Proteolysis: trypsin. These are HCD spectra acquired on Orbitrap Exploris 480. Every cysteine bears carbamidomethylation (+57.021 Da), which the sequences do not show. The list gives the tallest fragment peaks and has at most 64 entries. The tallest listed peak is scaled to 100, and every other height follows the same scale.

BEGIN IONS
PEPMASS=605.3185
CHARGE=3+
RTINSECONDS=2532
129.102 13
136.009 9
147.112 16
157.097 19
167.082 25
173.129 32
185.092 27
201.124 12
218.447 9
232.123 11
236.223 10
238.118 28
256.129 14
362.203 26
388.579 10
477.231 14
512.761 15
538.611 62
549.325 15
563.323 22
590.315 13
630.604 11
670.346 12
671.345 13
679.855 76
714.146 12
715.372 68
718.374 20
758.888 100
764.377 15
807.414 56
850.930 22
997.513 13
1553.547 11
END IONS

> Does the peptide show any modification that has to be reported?
Nope.

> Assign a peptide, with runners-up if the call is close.
LSPSAPSRNSVQLDSQK (confident, 99%)

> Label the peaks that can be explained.
129.102 y1-H2O+ | 147.112 y1+ | 157.097 internal SP-CO | 167.082 internal SP-H2O | 173.129 a2+ | 185.092 internal SP | 201.124 b2+ | 238.118 internal PSA-H2O | 256.129 internal PSA | 362.203 y3+ | 477.231 y4+ | 538.611 y15+++ | 590.315 y5+ | 671.345 y12-NH3++ | 679.855 y12++ | 715.372 y13++ | 718.374 y6+ | 758.888 y14++ | 807.414 y15++ | 850.930 y16++ | 997.513 b10+